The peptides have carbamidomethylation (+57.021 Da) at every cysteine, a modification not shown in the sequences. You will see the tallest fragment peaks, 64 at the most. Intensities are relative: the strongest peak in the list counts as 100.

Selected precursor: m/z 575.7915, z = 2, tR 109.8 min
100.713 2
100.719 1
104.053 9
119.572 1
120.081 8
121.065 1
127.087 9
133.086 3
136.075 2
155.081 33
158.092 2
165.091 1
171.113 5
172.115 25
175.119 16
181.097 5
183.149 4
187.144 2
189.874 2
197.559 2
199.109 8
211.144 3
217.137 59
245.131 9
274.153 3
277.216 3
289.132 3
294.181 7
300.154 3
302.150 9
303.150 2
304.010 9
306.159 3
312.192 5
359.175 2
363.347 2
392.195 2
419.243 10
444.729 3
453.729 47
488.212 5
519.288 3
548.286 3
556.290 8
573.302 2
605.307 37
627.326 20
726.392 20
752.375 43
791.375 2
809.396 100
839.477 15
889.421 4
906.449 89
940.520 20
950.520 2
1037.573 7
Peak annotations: 175.119 is y1, 306.159 is y2, 419.243 is y3, 548.286 is y4, 605.307 is y5, 752.375 is y6, 809.396 is y7, 906.449 is y8, 453.729 is y8(2+), 245.131 is b2, 158.092 is y1-NH3, 289.132 is y2-NH3, 889.421 is y8-NH3, 217.137 is a2, 127.087 is PG-CO internal, 155.081 is PG internal, 300.154 is GEL internal, 302.150 is PGF internal, 488.212 is PGFGE internal, 104.053 is imm M, 120.081 is imm F
Putative IDs:
#1 MLPGFGELMR: 99%
Mods: none
Precursor mass error: +0.8 ppm
Share of listed intensity explained: 71%
Order not shown by the fragments: M1-L2
Looks chimeric with: IPTLVAFAYR, charge 2, m/z 575.83; its peaks: 211.144 is b2, 312.192 is b3, 556.290 is y4, 627.326 is y5, 726.392 is y6, 839.477 is y7, 940.520 is y8, 1037.573 is y9

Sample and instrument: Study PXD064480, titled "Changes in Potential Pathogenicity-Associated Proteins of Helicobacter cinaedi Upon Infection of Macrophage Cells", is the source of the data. This one is from Helicobacter cinaedi CCUG 18818 = ATCC BAA-847. Conditions of this sample: strain: ATCC BAA-847. Protease: trypsin. Recorded on Q Exactive HF.